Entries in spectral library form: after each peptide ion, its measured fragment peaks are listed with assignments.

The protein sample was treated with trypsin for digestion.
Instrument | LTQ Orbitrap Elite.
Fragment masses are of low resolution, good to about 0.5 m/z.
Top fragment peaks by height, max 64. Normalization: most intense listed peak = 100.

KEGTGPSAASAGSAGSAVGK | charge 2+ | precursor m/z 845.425
829.2/100%
828.2/73%
811.9/59%
1033.5/49% "y13"
827.2/47%
728.4/43% "b8"
891.6/42% "y11"
816.4/41%
1274.8/40% "y16"
962.7/35% "y12"
518.4/33% "y6"
733.5/33% "y9"
799.4/32% "b9"
1487.0/31% "b18"
756.5/29%
457.0/28%
963.7/28% "y12 13C"
958.6/27%
805.4/26%
892.5/23% "y11 13C"
818.1/22%
975.7/22%
729.5/22% "b8 13C"
940.7/22% "b11-NH3"
1369.8/22% "b17-H2O"
539.3/21%
1112.6/21%
1379.3/20%
835.3/20%
886.6/19% "b10"
1101.5/19% "b13"
1218.6/19%
1035.6/19%
544.4/19%
356.3/19% "y4-H2O"
492.2/18%
959.5/18%
801.6/18%
1140.1/18%
826.1/16%
893.6/16%
721.4/16%
453.4/16%
303.2/16% "y3"
467.3/15%
775.8/15%
619.8/14%
1065.6/14%
530.4/14%
1155.5/13% "b14-NH3"
608.4/13%
803.8/13%
1111.6/12%
273.0/12%
1229.8/12% "b15"
676.5/12% "y8"
1165.6/12%
622.8/12%
808.2/11%
653.4/11%
353.4/11%
786.6/11% "y10-H2O"
316.2/11%
431.3/11%
P(correct): 99%

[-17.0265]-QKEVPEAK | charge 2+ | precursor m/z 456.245
444.2/100% "y4"
468.3/48% "b4"
694.4/43% "b6"
445.3/25% "y4 13C"
218.1/25% "y2"
672.4/21% "y6"
543.4/17% "y5"
240.1/16% "b2"
440.2/13% "a4"
422.3/11%
351.2/8% "b3-H2O"
469.3/8% "b4 13C"
369.2/8% "b3"
441.3/7%
222.2/7% "b2-H2O"
695.5/6% "b6 13C"
447.3/6% "precursor-H2O²⁺"
339.3/5%
426.3/4% "y4-H2O"
200.2/3% "y2-H2O"
352.2/3%
673.3/3% "y6 13C"
446.3/3%
219.2/3%
544.4/3% "y5 13C"
696.4/3%
347.2/3% "y3"
430.5/3%
241.1/2%
201.1/2%
439.1/2%
319.7/2%
311.2/2%
466.3/2%
666.6/2%
676.4/2%
586.5/2%
370.2/2% "b3 13C"
450.4/2%
467.4/2%
765.5/2%
183.1/2%
258.2/2%
565.3/2%
129.1/2%
470.4/2%
651.4/2%
783.4/1%
294.2/1%
387.1/1%
406.3/1%
195.2/1%
253.3/1%
223.2/1%
326.2/1%
519.7/1%
317.2/1%
331.2/1%
674.5/1%
323.3/1%
423.3/1%
224.1/1%
P(correct): 99%

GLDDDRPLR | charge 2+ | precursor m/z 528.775
385.3/100% "y3"
511.2/69%
672.5/56% "b6"
328.8/53% "y5²⁺"
386.2/41%
882.5/40% "b8"
516.3/37% "b5"
541.5/34% "y4"
482.4/33%
367.3/33% "y3-H2O"
271.3/31% "y4²⁺ or y2-NH3"
763.5/29%
754.5/28%
869.5/26% "y7-NH3"
510.2/24%
871.2/22%
484.3/21%
755.5/21%
286.3/20% "b3"
712.6/20%
673.5/20% "b6 13C"
428.2/20%
506.3/19%
639.5/18% "y5-NH3"
521.8/18%
455.7/18%
690.6/18%
701.5/16%
497.8/16%
227.2/16%
874.6/15%
691.4/15%
401.2/14% "b4"
321.2/14%
888.7/14%
415.0/13%
409.4/13%
256.2/13%
368.8/13%
772.4/13%
264.3/13%
310.3/13%
346.1/13%
431.3/12%
485.3/12%
742.5/12%
891.8/11%
355.0/11%
670.3/11%
442.2/10%
248.2/10%
175.1/10% "y1"
375.3/10%
998.5/10%
740.5/10%
899.6/10%
216.4/10%
568.4/10%
255.4/9%
426.8/9%
726.9/9%
901.5/9%
493.3/9%
213.1/9%
P(correct): 95%

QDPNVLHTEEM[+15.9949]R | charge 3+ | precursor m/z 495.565
621.5/100% "y10²⁺"
537.3/77% "b5-NH3"
466.4/47% "y7²⁺"
750.5/45%
509.2/43%
818.4/42% "y6"
322.2/41% "y2"
244.1/40% "b2"
681.4/39% "y5"
649.4/35% "b6-H2O"
538.3/34% "b5-NH3 13C"
227.1/31% "b2-NH3"
622.3/30%
484.2/27%
226.1/26% "b2-H2O or y3²⁺"
477.3/25%
478.4/25%
682.3/21% "y5 13C"
580.3/20% "y4"
510.3/19%
410.1/18% "y6²⁺"
479.3/17%
451.2/17% "y3"
636.4/17%
611.0/15%
181.1/15%
438.2/14% "b4-NH3"
735.5/14%
650.4/14% "b6-H2O 13C"
578.5/13%
439.2/13%
198.2/13%
572.8/13% "y9²⁺"
468.7/13%
258.3/11%
819.9/10%
356.3/10%
242.2/10%
323.2/10%
437.5/10%
582.3/10% "b10²⁺"
324.1/9%
457.5/9%
467.2/9%
445.7/8%
516.8/8%
678.9/8% "y11²⁺"
602.3/7%
375.3/7%
453.1/7%
349.0/7%
416.3/7%
612.3/7% "y10-H2O²⁺"
237.0/6%
251.2/6%
480.0/6%
400.6/6%
414.9/6%
283.2/6%
381.2/6%
617.4/6%
199.3/6%
344.2/6%
212.1/6%
P(correct): 99%